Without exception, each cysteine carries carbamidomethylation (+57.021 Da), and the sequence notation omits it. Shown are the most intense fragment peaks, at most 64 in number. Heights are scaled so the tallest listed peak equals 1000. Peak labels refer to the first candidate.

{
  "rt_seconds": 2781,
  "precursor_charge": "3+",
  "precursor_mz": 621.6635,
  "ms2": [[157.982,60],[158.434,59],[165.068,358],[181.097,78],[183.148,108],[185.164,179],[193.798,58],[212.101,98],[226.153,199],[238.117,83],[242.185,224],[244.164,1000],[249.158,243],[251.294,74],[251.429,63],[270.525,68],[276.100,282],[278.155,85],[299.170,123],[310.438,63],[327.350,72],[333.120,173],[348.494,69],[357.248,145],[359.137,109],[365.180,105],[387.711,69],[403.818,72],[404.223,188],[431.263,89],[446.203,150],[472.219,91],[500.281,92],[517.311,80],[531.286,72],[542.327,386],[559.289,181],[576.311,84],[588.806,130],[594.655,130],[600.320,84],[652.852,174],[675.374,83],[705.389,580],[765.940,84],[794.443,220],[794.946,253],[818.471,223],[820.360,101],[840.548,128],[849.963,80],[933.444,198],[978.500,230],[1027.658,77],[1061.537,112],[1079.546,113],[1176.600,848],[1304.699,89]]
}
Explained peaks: 212.101 -> b2-CH4SO; 226.153 -> y2-H2O; 242.185 -> int. LK; 244.164 -> y2; 276.100 -> b2; 299.170 -> int. QGL; 333.120 -> b3; 357.248 -> y3; 359.137 -> int. PTC; 446.203 -> b4; 472.219 -> int. PTCL; 542.327 -> y5; 559.289 -> b5; 588.806 -> y10++; 652.852 -> y11++; 705.389 -> y6; 765.940 -> y13++; 794.443 -> y14++; 794.946 -> y14++ M+1; 818.471 -> y7; 849.963 -> y15-NH3++; 978.500 -> y8; 1061.537 -> y9-H2O; 1079.546 -> y9; 1176.600 -> y10; 1304.699 -> y11
Call: M(ox)QGLLKPTCLYGQLPK
Confidence: near certain, 99%
Modifications: oxidation on M1 | Elemental formula: C83H139N21O23S2 | Precursor error: -5.8 ppm | Matched intensity: 65% | Bond coverage: 12 of 15 | Observed mass: 1861.969 Da | Peptide ends: one end was not made by the enzyme | Stretches of unproven order: M1-Q2, G12-Q13, P15-K16

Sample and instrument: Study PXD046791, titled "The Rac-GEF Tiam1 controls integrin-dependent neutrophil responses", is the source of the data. Taxon: Mus musculus. Conditions of this sample: material: neutrophils; treatment: fMLP; bait GST-Rac1-G15A; extract: GST-Rac1-G15A pull-down, high-pH reversed-phase fractions. The digesting enzyme was trypsin. MS instrument: Orbitrap Fusion Lumos | fragmentation: HCD.